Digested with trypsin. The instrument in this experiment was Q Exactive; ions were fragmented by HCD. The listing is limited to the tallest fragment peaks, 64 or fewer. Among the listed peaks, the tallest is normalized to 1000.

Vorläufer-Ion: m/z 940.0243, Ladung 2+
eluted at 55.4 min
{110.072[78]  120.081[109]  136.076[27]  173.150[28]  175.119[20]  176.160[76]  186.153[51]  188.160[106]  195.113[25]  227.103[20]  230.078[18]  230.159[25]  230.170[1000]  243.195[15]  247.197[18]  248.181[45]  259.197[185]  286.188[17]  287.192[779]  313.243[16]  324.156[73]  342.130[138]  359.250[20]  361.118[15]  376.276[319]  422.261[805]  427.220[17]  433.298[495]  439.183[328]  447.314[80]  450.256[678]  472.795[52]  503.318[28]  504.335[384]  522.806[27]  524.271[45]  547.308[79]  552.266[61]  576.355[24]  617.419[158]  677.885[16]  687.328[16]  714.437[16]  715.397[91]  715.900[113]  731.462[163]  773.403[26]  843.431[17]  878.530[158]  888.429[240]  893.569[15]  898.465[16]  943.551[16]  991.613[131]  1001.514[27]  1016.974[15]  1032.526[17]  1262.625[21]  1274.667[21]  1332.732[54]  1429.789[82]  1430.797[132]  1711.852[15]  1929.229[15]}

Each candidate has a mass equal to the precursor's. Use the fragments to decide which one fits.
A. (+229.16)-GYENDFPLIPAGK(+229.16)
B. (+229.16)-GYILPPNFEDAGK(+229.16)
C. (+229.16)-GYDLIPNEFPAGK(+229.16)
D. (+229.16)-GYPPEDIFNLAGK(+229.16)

(D)

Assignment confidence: 99%
Peak labels:
m/z 376.276: y(1)
m/z 433.298: y(2)
m/z 504.335: y(3)
m/z 617.419: y(4)
m/z 731.462: y(5)
m/z 878.530: y(6)
m/z 991.613: y(7)
m/z 1332.732: y(10)
m/z 1429.789: y(11)
m/z 715.397: y(11)^2
m/z 287.192: b(1)
m/z 450.256: b(2)
m/z 547.308: b(3)
m/z 773.403: b(5)
m/z 888.429: b(6)
m/z 1001.514: b(7)
m/z 1262.625: b(9)
m/z 359.250: y(1)-NH3
m/z 714.437: y(5)-NH3
m/z 259.197: a(1)
m/z 422.261: a(2)
m/z 195.113: int(PP)
m/z 227.103: int(PE)
m/z 324.156: int(PPE)
m/z 342.130: int(PED)
m/z 439.183: int(PPED)
m/z 552.266: int(PPEDI)
m/z 120.081: F immonium
m/z 136.076: Y immonium
m/z 230.170: intact tag
m/z 715.900: y(11)^2 iso1
m/z 1430.797: y(11) iso1